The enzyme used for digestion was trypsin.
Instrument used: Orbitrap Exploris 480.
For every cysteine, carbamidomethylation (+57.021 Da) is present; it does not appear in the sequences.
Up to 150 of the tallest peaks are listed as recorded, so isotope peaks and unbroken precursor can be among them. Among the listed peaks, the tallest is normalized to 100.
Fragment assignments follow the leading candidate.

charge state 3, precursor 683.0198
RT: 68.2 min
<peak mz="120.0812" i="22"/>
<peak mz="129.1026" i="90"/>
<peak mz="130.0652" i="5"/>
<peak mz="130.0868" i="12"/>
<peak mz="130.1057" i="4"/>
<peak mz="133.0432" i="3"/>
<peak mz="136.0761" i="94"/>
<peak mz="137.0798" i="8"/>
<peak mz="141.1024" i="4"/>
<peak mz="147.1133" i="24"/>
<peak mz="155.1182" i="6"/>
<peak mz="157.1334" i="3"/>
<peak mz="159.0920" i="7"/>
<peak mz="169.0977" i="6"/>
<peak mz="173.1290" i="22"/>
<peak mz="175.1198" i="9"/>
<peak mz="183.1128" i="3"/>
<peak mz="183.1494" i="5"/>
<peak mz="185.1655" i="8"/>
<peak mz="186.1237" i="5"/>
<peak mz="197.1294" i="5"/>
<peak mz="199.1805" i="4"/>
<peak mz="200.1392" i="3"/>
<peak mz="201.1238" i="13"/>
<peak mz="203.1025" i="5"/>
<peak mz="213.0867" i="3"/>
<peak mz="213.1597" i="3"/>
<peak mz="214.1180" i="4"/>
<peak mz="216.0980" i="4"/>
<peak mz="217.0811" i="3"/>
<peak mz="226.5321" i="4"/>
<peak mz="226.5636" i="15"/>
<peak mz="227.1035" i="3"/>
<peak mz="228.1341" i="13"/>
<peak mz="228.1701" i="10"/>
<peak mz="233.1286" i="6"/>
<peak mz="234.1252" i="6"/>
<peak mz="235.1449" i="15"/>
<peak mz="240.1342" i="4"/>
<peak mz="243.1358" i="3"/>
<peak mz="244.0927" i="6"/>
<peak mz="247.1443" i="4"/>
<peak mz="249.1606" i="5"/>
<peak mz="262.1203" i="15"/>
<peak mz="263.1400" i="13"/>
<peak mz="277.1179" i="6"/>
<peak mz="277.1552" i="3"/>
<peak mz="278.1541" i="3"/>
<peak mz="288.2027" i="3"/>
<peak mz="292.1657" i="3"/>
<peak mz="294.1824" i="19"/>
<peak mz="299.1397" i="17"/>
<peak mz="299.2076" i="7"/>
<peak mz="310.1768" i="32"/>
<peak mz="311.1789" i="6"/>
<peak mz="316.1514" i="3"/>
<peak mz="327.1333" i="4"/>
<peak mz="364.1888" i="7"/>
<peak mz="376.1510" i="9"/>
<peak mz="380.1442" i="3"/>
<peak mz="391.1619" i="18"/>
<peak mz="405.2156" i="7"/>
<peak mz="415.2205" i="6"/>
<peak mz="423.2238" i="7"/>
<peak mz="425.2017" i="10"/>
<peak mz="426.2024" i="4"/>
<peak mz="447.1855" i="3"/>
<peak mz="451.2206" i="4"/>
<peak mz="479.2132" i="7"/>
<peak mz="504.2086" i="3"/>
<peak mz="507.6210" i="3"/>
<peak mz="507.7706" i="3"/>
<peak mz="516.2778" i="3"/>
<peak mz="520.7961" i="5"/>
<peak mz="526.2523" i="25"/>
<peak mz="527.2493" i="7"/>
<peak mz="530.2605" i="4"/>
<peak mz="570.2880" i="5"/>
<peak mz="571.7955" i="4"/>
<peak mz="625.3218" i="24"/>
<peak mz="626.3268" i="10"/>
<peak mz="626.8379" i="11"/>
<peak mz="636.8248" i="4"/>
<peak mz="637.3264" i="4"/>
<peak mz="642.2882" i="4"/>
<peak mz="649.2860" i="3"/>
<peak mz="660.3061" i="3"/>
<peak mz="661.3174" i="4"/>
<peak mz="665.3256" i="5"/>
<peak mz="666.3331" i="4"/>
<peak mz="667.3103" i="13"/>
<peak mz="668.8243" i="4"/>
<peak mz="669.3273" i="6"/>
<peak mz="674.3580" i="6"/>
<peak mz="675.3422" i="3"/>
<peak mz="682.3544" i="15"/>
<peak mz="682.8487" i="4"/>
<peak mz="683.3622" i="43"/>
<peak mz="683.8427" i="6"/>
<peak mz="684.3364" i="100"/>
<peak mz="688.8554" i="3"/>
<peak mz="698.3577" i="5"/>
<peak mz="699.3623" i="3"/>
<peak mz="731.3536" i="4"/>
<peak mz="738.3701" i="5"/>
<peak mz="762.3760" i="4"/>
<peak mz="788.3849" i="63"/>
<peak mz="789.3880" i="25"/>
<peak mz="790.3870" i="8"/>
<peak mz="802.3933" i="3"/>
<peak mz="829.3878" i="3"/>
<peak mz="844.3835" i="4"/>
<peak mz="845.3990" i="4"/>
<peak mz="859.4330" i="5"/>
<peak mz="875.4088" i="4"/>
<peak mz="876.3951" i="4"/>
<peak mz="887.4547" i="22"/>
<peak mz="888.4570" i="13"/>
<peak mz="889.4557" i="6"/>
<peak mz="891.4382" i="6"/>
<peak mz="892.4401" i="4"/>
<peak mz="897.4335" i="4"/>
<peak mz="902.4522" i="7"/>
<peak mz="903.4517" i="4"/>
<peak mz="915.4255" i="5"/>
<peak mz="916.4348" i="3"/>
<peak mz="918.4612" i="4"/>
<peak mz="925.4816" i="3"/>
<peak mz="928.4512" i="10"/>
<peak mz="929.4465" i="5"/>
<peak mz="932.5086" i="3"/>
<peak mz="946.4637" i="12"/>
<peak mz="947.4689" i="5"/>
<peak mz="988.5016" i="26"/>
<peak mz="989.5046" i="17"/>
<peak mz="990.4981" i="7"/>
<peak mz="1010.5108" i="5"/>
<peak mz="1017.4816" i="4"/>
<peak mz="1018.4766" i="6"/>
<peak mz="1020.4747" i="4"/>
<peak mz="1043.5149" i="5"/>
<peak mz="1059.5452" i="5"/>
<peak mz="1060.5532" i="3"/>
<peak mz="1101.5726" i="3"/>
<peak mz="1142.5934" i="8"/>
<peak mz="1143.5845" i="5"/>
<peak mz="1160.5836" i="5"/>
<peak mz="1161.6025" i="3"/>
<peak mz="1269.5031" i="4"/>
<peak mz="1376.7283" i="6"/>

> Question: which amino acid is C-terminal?
Residue: lysine (K).

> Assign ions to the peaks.
129.1026 y1-H2O, 130.0868 y1-NH3, 130.1057 y1-H2O iso1, 136.0761 immonium Y, 137.0798 immonium Y iso1, 141.1024 b3-H2O++, 147.1133 y1, 169.0977 int AP, 173.1290 int SL-CO, 183.1128 int SL-H2O, 200.1392 int KA, 201.1238 int SL, 216.0980 int AGS, 217.0811 int TD, 228.1701 b2, 235.1449 int VY-CO, 244.0927 int DGA, 263.1400 int VY, 292.1657 y2-H2O, 299.2076 b3, 310.1768 y2, 311.1789 y2 iso1, 316.1514 int VTD, 364.1888 int TVY, 376.1510 int PYD, 380.1442 int TDY, 425.2017 y3, 426.2024 y3 iso1, 447.1855 int APYD, 479.2132 int YVTD, 504.2086 int PYDGA, 526.2523 y4, 571.7955 b12-H2O++, 625.3218 y5, 626.3268 y5 iso1, 674.3580 b6, 788.3849 y6, 789.3880 y6 iso1, 790.3870 y6 iso2, 859.4330 b9, 887.4547 y7, 888.4570 y7 iso1, 889.4557 y7 iso2, 928.4512 b10-H2O, 929.4465 b10-H2O iso1, 946.4637 b10, 947.4689 b10 iso1, 988.5016 y8, 989.5046 y8 iso1, 1059.5452 b11, 1060.5532 b11 iso1, 1101.5726 y9, 1142.5934 b12-H2O, 1160.5836 b12

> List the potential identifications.
1. VKAPYDGAGSLTVYVTDYK [99%]

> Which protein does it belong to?
Uncharacterized protein (Ferpe_1343, H9UD27), residues 299 to 317.

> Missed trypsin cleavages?
1, namely after K2.

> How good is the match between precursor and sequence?
The error is +3.2 ppm relative to the theoretical m/z of 683.0176.